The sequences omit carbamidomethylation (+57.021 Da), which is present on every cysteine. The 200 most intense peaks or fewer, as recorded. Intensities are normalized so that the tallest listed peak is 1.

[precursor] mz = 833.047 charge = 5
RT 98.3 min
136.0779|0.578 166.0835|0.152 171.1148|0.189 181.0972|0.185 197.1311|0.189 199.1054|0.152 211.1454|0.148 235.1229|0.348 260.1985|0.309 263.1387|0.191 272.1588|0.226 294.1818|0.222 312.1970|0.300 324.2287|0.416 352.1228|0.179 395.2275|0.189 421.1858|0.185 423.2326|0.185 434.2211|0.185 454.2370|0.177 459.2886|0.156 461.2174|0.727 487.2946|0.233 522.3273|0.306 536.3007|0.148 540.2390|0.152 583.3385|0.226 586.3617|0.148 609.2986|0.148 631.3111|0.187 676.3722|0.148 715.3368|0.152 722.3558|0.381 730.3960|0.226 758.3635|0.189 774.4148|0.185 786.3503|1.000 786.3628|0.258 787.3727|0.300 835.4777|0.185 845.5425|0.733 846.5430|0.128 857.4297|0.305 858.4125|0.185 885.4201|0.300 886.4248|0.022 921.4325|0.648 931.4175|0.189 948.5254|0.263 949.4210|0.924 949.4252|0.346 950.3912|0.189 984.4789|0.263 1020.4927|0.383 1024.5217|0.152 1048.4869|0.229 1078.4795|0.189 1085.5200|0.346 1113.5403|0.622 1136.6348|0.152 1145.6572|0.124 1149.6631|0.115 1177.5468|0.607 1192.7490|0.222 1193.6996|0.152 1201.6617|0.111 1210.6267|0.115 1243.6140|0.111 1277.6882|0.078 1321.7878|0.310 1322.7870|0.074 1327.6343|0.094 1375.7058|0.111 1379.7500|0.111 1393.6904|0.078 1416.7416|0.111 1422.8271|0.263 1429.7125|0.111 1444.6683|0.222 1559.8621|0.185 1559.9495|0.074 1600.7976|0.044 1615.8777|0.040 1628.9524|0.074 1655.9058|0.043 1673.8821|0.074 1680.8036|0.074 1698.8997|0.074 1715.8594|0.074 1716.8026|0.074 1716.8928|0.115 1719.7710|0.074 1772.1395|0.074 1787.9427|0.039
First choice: VM[+15.9949]DRPGNYVEPTIITGLPHDAPIVHTETFVPILYVLK (confidence 90%)
PTMs: oxidation on M2
Molecular formula: C193H302N46O54S
Bond coverage: 12 of 36
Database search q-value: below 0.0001
Observed mass: 4160.199 Da
Identified fragments:
b7+ 786.3503
b8+ 949.4210
y7+ 845.5425
b10+ 1177.5468
Y immonium 136.0779
internal-PIL 324.2287
a9+ 1020.4927
b7-CH4SO+ 722.3558
y11+ 1321.7878
y2+ 260.1985
y4+ 522.3273
b8-CH4SO+ 885.4201
y12+ 1422.8271
internal-PILY 487.2946
b9+ 1048.4869
internal-ITG 272.1588
y10+ 1192.7490
a7+ 758.3635
b8-H2O+ 931.4175
internal-PHDA 421.1858
y13+ 1559.8621
y20-NH3++ 1136.6348
internal-PILYV 586.3617
y7+ 13C 846.5430
y21++ 1201.6617
b23-NH3++ 1243.6140
y11+ 13C 1322.7870
b29-NH3++ 1600.7976
b8-CH4SO+ 13C 886.4248

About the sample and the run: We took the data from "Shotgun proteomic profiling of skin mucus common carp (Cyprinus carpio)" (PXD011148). Organism of origin: Cyprinus carpio. The study examines how common carp skin mucus proteins change after exposure to the ciliate parasite Ichthyophthirius multifiliis. Fish were exposed by cohabitation with naturally infected gourami, and their skin mucus was sampled at 1 and 9 days post-exposure, alongside non-exposed controls (3 fish per group). Recorded for this sample: material: skin mucus; treatment: Ichthyophthirius multifiliis exposure by cohabitation; time: 1 day post-exposure; group: exposed 1 day. The digest was prepared with trypsin. Acquisition was done on TripleTOF 5600.